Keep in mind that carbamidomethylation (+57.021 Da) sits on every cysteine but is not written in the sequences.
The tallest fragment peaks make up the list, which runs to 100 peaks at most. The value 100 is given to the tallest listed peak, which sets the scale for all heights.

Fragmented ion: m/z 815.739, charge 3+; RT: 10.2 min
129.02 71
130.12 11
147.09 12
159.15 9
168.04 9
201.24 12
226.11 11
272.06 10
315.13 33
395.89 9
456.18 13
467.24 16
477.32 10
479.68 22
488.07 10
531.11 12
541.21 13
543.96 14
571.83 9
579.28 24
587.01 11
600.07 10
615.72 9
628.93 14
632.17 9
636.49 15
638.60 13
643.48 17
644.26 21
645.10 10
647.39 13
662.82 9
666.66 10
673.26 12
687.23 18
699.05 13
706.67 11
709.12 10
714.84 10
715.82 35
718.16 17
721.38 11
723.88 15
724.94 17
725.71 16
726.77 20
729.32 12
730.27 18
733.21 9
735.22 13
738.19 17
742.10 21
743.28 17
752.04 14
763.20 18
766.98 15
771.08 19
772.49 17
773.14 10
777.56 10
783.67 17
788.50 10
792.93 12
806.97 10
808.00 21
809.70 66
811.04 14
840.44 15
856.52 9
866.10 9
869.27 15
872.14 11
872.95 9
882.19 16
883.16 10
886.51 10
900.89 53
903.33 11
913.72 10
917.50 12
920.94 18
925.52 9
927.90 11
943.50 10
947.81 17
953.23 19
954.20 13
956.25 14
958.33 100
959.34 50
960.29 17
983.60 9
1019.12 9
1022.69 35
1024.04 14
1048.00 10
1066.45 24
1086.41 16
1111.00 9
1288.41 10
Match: SADKEN(deam)GVVEEEAKPSTETKPAK (55%)
Measured neutral mass: 2444.195 Da
Assigned peaks: 129.02 y1-H2O, 147.09 y1, 159.15 b2, 315.13 y3, 531.11 b5, 579.28 y11^2, 673.26 y6, 773.14 y14^2, 792.93 b15^2, 809.70 parent-H2O^3, 872.14 y16^2, 900.89 y17^2, 958.33 y9 or y18^2, 1022.69 y19^2, 1288.41 b12

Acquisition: The study's record names Drosophila melanogaster and Homo sapiens. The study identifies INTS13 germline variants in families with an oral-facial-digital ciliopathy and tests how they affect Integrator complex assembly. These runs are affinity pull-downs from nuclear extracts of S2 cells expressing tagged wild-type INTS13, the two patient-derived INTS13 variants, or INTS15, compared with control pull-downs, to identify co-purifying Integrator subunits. Recorded for this sample: strain: S2. The proteins underwent trypsin digestion. Instrument used: Orbitrap Fusion. Low-resolution MS/MS; allow 0.5 m/z on fragment masses.